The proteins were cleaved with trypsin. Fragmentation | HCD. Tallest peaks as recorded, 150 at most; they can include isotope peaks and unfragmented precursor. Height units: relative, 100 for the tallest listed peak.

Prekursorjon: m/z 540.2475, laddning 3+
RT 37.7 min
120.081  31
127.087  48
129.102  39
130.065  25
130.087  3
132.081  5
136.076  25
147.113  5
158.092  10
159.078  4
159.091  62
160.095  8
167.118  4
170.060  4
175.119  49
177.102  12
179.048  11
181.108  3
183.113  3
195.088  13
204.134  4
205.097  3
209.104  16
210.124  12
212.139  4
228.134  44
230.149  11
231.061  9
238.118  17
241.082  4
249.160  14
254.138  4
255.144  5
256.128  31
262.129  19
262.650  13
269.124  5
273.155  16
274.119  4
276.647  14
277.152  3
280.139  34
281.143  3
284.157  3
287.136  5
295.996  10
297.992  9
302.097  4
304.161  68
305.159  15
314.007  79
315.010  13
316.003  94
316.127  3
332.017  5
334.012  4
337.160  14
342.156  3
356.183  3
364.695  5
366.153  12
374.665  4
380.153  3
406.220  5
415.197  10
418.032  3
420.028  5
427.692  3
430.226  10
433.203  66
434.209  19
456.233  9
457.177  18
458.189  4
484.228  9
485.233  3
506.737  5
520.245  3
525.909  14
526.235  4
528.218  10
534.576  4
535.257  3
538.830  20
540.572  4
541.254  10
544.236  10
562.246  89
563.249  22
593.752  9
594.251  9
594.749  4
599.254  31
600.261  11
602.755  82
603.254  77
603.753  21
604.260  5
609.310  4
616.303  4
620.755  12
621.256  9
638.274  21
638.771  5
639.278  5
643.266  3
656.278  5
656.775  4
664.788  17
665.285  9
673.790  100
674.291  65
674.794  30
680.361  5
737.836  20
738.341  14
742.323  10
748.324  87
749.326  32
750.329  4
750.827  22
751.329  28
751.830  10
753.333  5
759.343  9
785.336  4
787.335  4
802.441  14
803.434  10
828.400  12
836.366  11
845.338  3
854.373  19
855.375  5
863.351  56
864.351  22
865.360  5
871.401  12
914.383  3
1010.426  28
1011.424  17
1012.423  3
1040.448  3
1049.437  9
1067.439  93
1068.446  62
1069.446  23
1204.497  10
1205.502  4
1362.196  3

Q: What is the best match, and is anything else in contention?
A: [+43.0058]-TKAAHGFDWEEER
Confidence: 0.99

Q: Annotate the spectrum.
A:
120.081: F immonium
158.092: y1-NH3
159.091: W immonium
160.095: W immonium 13C
175.119: y1
177.102: int(GF-CO)
181.108: int(AH-CO)
195.088: int(HG)
205.097: int(GF)
209.104: int(AH)
255.144: b2-H2O
256.128: b2-NH3
273.155: b2
276.647: b5++
280.139: int(AAH)
281.143: int(AAH) 13C
287.136: y2-NH3
304.161: y2
305.159: b6++
316.127: int(WE)
337.160: int(AAHG)
342.156: int(HGF)
366.153: y5-NH3++
374.665: y5++
415.197: y3-H2O
427.692: b8-NH3++
433.203: y3
434.209: y3 13C
520.245: b9-H2O++
534.576: precursor-NH3+++
535.257: b5-NH3
544.236: y4-H2O
562.246: y4
563.249: y4 13C
593.752: y9-H2O++
594.251: y9-H2O++ 13C
594.749: y9-H2O++ 13C2
602.755: y9++
603.254: y9++ 13C
603.753: y9++ 13C2
604.260: y9++ 13C3
609.310: b6
638.274: y10++
638.771: y10++ 13C
639.278: y10++ 13C2
664.788: y11-H2O++
665.285: y11-H2O++ 13C
673.790: y11++
674.291: y11++ 13C
674.794: y11++ 13C2
737.836: y12++
738.341: y12++ 13C
748.324: y5
749.326: y5 13C
750.329: y5 13C2
845.338: y6-H2O
854.373: b8-NH3
855.375: b8-NH3 13C
863.351: y6
864.351: y6 13C
865.360: y6 13C2
871.401: b8
1010.426: y7
1011.424: y7 13C
1012.423: y7 13C2
1040.448: b9-NH3
1049.437: y8-H2O
1067.439: y8
1068.446: y8 13C
1069.446: y8 13C2
1204.497: y9
1205.502: y9 13C